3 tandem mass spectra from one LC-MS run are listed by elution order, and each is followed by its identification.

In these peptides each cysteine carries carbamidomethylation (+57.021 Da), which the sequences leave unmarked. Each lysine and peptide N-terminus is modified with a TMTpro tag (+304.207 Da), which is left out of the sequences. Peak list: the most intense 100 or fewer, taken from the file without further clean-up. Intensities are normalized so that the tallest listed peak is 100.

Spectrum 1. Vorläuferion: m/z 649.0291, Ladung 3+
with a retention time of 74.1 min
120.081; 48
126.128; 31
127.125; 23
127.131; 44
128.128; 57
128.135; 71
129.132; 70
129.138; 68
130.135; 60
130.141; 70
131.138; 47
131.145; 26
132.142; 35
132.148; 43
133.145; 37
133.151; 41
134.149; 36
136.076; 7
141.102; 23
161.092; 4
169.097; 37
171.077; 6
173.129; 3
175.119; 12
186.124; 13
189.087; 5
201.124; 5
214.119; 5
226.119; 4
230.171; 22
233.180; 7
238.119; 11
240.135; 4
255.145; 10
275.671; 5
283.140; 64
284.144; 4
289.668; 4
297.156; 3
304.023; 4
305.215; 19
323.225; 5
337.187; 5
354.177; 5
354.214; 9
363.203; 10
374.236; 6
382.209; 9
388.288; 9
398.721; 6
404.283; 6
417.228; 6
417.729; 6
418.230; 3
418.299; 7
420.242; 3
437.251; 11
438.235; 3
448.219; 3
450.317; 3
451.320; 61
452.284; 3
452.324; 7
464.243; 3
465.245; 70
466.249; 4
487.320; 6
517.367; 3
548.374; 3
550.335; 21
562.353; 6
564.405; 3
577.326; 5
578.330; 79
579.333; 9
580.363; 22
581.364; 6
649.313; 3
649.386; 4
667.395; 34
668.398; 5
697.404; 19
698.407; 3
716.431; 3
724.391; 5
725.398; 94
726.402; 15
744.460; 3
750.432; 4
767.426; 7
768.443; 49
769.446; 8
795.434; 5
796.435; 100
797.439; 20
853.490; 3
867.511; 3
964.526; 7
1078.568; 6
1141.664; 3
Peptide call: CIFAPANVTSEK
Estimated probability: 99%
Not ruled out: none
Labelled peaks:
imm F: 120.081
reporter: 126.128
reporter: 127.125
reporter: 127.131
reporter: 128.128
reporter: 128.135
reporter: 129.132
reporter: 129.138
reporter: 130.135
reporter: 130.141
reporter: 131.138
reporter: 131.145
reporter: 132.142
reporter: 132.148
reporter: 133.145
reporter: 133.151
reporter: 134.149
int. AP-CO: 141.102
int. TS-CO: 161.092
int. AP: 169.097
int. TS-H2O: 171.077
int. VT-CO: 173.129
int. NV-CO: 186.124
int. TS: 189.087
int. VT: 201.124
int. NV: 214.119
int. APA: 240.135
int. PAN: 283.140
int. PAN iso1: 284.144
whole tag: 305.215
int. APAN: 354.177
int. PANV: 382.209
a1+: 437.251
y1+: 451.320
y1+ iso1: 452.324
b1+: 465.245
b1+ iso1: 466.249
a2+: 550.335
y2-H2O+: 562.353
b2+: 578.330
b2+ iso1: 579.333
y2+: 580.363
y2+ iso1: 581.364
y3-H2O+: 649.386
y3+: 667.395
y3+ iso1: 668.398
a3+: 697.404
a3+ iso1: 698.407
b3+: 725.398
b3+ iso1: 726.402
y4-H2O+: 750.432
y4+: 768.443
y4+ iso1: 769.446
b4+: 796.435
b4+ iso1: 797.439
y5+: 867.511
b6+: 964.526
b7+: 1078.568

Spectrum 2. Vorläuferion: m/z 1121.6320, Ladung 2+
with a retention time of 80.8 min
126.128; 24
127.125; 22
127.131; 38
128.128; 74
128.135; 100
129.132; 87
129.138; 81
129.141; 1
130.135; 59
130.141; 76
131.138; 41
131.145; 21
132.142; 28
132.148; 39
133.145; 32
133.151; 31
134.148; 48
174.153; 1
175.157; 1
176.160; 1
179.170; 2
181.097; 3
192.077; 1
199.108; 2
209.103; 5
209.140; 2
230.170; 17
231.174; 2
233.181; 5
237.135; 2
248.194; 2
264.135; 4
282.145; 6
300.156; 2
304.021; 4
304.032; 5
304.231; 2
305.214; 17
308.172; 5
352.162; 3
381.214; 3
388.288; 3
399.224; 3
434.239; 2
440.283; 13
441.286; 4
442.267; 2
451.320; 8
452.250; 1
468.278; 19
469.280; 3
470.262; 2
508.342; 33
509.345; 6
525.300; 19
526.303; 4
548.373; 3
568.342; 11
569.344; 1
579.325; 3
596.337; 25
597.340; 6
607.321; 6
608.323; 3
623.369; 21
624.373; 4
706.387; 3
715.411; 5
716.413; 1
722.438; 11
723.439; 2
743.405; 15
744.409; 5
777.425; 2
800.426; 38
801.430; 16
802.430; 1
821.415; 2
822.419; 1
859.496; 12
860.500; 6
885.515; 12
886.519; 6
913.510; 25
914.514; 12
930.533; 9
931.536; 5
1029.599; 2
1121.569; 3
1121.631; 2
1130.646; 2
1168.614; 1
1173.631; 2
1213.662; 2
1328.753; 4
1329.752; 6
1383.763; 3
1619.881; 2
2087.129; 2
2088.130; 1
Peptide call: YGAFGLPTTVAHVDGK picked at isotope +1
Estimated probability: 99%
Not ruled out: none
Labelled peaks:
reporter: 126.128
reporter: 127.125
reporter: 127.131
reporter: 128.128
reporter: 128.135
reporter: 129.132
reporter: 129.138
reporter: 129.141
reporter: 130.135
reporter: 130.141
reporter: 131.138
reporter: 131.145
reporter: 132.142
reporter: 132.148
reporter: 133.145
reporter: 133.151
reporter: 134.148
int. PT-H2O: 181.097
int. PT: 199.108
int. AH: 209.103
int. HV-CO: 209.140
int. HV: 237.135
int. PTT-H2O: 282.145
int. PTT: 300.156
whole tag: 305.214
int. VAH: 308.172
int. HVD: 352.162
int. PTTV: 399.224
a1+: 440.283
a1+ iso1: 441.286
y1+: 451.320
b1+: 468.278
b1+ iso1: 469.280
int. PTTVA: 470.262
y2+: 508.342
y2+ iso1: 509.345
b2+: 525.300
b2+ iso1: 526.303
a3+: 568.342
a3+ iso1: 569.344
b3+: 596.337
b3+ iso1: 597.340
int. PTTVAH: 607.321
int. PTTVAH iso1: 608.323
y3+: 623.369
y3+ iso1: 624.373
a4+: 715.411
a4+ iso1: 716.413
y4+: 722.438
y4+ iso1: 723.439
b4+: 743.405
b4+ iso1: 744.409
b5+: 800.426
b5+ iso1: 801.430
b5+ iso2: 802.430
y5+: 859.496
y5+ iso1: 860.500
a6+: 885.515
a6+ iso1: 886.519
b6+: 913.510
b6+ iso1: 914.514
y6+: 930.533
y6+ iso1: 931.536
y7+: 1029.599
y8+: 1130.646
y10+: 1328.753
y10+ iso1: 1329.752

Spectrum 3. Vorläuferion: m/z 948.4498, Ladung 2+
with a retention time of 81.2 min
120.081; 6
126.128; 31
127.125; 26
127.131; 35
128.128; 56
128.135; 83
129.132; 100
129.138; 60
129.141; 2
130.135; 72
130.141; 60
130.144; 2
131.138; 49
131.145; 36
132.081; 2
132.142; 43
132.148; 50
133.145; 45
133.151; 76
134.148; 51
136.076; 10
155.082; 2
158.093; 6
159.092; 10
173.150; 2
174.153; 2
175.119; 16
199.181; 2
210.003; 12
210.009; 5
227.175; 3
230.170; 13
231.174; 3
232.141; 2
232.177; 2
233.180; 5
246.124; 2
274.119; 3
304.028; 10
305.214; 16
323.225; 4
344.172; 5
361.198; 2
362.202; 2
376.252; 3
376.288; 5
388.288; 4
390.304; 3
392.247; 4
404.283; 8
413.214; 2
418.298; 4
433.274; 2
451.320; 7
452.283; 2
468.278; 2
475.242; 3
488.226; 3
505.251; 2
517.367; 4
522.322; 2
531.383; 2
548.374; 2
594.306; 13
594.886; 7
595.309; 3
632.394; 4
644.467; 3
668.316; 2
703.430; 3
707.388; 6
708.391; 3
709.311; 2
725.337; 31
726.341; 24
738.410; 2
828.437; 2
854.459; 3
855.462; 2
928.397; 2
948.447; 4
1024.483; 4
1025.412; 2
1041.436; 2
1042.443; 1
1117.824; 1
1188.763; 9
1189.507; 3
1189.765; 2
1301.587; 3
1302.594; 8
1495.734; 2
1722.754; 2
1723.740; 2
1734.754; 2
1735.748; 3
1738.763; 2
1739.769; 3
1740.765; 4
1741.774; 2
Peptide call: SSDLFNSDGYGSWR picked at isotope +1
Estimated probability: 99%
Not ruled out: none
Labelled peaks:
imm F: 120.081
reporter: 126.128
reporter: 127.125
reporter: 127.131
reporter: 128.128
reporter: 128.135
reporter: 129.132
reporter: 129.138
reporter: 129.141
reporter: 130.135
reporter: 130.141
reporter: 130.144
reporter: 131.138
reporter: 131.145
reporter: 132.142
reporter: 132.148
reporter: 133.145
reporter: 133.151
reporter: 134.148
imm Y: 136.076
y1-NH3+: 158.093
imm W: 159.092
y1+: 175.119
whole tag: 305.214
y2-NH3+: 344.172
y2+: 361.198
b1+: 392.247
y4-NH3+: 488.226
y4+: 505.251
b3+: 594.306
b3+ iso1: 595.309
y5+: 668.316
b4+: 707.388
b4+ iso1: 708.391
y6+: 725.337
y6+ iso1: 726.341
b5+: 854.459
b5+ iso1: 855.462
y9+: 1041.436
y9+ iso1: 1042.443
y11+: 1301.587
y11+ iso1: 1302.594

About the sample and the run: The sample derives from Rattus norvegicus. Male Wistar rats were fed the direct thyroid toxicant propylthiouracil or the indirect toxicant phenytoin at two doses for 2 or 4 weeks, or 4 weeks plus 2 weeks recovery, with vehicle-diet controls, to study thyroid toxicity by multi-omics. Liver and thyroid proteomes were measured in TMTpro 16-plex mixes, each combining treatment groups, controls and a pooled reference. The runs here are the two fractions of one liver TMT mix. Tissue lysed in RIPA buffer with inhibitors; SP3 digestion with trypsin; TMTpro 16-plex labelling; two fractions; nano-LC (UltiMate 3000, NanoMate ESI) on Q Exactive HF, top-15 data-dependent acquisition. Sample conditions: strain: Wistar (RjHan:WI), male; material: liver; fraction: 1. For digestion, trypsin was used. MS instrument: Q Exactive HF | fragmentation: HCD.